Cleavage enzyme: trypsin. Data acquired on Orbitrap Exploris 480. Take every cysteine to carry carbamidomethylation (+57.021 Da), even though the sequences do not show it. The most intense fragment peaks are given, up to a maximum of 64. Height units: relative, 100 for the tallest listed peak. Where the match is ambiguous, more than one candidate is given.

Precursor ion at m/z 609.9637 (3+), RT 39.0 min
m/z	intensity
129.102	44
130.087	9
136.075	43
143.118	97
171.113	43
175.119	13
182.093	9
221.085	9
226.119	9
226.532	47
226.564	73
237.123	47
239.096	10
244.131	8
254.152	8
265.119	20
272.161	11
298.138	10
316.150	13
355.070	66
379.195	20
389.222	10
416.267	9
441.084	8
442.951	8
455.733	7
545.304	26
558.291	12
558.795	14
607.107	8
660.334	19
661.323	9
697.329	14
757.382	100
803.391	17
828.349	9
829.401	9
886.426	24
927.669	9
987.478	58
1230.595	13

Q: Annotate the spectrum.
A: 136.075 [imm Y], 143.118 [a2], 171.113 [b2], 175.119 [y1], 237.123 [internal-TY-CO], 244.131 [internal-DK], 254.152 [b3-H2O], 265.119 [internal-TY], 272.161 [b3], 379.195 [y6^2], 416.267 [y3], 545.304 [y4], 558.291 [y9^2], 558.795 [y9^2 13C], 660.334 [y5], 697.329 [y11^2], 757.382 [y6], 886.426 [y7], 987.478 [y8], 1230.595 [y10]

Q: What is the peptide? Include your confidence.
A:
1. GLTYYDKTEPDEQLR: 0.99

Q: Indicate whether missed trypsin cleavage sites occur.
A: Count: 1. Location: after K7.

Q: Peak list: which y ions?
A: y1, y3, y4, y5, y6, y7, y8, y9, y10 and y11.

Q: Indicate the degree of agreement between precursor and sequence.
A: Referenced to the computed m/z of 609.9635, the error is +0.3 ppm.